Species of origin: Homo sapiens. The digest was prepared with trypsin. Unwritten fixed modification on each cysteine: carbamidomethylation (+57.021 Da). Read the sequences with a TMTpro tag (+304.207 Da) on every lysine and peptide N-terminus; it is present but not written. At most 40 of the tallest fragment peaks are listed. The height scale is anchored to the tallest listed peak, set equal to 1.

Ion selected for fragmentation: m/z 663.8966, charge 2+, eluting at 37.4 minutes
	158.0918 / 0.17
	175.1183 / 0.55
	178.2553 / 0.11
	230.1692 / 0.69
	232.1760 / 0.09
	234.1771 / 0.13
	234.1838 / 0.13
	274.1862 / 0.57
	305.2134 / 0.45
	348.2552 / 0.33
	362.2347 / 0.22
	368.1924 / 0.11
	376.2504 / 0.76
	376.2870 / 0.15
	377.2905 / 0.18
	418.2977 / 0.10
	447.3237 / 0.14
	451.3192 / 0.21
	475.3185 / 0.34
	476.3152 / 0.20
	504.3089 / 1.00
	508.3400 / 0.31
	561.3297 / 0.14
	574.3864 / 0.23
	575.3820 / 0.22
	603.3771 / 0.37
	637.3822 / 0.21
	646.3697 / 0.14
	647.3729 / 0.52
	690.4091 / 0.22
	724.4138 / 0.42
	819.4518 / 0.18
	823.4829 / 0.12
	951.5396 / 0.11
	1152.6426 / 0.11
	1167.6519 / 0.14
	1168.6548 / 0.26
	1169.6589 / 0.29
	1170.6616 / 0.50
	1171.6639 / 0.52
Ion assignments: 451.3192 -> y1 +K, 508.3400 -> y2 +G, 637.3822 -> y3 +E, 724.4138 -> y4 +S, 823.4829 -> y5 +V, 951.5396 -> y6 +Q, 376.2504 -> b1 +A, 504.3089 -> b2 +Q, 603.3771 -> b3 +V, 690.4091 -> b4 +S, 819.4518 -> b5 +E, 348.2552 -> a1, 476.3152 -> a2, 575.3820 -> a3, 305.2134 -> tag ion
Likeliest peptide: AQVSEGK (confident, 99%)
Molecular formula: C45[13C]14H101N11[15N]4O18 | Mass error: -1.0 ppm | Share of listed intensity explained: 44% | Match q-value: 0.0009 | From protein: Peptidyl-prolyl cis-trans isomerase FKBP10 (FKBP10, Q96AY3) | Species: Homo sapiens | Observed mass: 1325.779 Da